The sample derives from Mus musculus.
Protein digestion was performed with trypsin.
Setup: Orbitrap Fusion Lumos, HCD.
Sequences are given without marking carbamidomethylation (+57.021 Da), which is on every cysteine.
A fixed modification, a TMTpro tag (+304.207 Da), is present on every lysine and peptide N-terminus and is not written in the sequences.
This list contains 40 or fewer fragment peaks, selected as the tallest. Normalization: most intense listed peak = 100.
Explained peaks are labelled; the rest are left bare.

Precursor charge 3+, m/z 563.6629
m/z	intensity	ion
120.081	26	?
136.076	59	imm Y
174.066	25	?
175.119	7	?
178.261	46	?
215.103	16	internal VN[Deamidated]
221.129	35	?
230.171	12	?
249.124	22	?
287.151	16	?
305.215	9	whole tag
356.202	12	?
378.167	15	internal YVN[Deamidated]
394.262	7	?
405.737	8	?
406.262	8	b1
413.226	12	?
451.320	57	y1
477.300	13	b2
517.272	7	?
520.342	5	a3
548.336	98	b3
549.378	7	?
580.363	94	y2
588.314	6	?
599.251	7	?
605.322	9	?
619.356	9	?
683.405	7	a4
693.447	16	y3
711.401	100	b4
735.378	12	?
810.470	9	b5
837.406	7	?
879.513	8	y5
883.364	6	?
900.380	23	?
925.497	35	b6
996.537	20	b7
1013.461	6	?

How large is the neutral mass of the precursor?
M = (m/z − 1.00728) × 3 = 1687.967 Da.

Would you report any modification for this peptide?
Yes, the following: deamidation on N6.

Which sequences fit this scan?
TAAYVN[Deamidated]AIEK, confident

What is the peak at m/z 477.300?
Assignment for m/z 477.300: b2, i.e. the first 2 residues (TA), charge 1+.